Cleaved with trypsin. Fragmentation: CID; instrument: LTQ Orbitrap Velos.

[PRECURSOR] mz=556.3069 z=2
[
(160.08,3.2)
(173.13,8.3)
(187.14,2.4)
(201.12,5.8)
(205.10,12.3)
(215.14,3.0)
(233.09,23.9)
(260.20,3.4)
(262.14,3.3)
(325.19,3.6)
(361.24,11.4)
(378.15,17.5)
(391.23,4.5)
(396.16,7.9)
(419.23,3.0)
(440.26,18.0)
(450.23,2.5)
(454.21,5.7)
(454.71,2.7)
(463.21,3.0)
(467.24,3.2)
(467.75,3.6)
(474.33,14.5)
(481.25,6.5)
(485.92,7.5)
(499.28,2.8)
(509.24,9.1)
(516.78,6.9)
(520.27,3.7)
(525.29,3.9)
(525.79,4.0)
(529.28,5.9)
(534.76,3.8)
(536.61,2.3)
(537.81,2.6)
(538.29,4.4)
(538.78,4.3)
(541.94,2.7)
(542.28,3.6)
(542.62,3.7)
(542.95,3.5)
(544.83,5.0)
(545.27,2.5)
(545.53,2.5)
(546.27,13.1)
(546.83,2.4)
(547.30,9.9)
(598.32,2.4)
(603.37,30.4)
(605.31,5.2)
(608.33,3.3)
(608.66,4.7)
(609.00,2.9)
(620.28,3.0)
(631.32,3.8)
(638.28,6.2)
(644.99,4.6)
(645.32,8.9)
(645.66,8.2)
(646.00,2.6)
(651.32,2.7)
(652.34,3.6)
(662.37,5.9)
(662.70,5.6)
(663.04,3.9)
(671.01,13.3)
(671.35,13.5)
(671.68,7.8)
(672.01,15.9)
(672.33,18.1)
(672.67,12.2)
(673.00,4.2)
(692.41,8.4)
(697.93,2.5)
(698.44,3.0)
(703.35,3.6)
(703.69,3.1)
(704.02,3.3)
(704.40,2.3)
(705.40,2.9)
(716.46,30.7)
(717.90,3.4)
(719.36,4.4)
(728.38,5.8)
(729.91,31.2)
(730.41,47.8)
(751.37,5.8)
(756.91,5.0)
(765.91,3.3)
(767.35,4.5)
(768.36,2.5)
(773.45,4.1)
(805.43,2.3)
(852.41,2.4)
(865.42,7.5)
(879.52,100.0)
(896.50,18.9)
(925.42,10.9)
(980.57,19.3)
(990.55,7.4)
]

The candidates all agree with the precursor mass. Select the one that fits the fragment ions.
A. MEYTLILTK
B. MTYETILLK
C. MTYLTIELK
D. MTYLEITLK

D
How many b and y ions does each candidate match? 5 for A, 8 for B, 10 for C and 14 for D.

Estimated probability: 0.99
Peaks accounted for: 879.52: y7 | 716.46: y6 | 603.37: y5 | 233.09: b2 | 980.57: y8 | 440.26: y7++ | 378.15: b3-H2O | 474.33: y4 | 205.10: a2 | 361.24: y3 | 547.30: precursor-H2O++ | 509.24: b4 | 396.16: b3 | 481.25: a4 | 638.28: b5 | 751.37: b6 | 260.20: y2 | 620.28: b5-H2O | 852.41: b7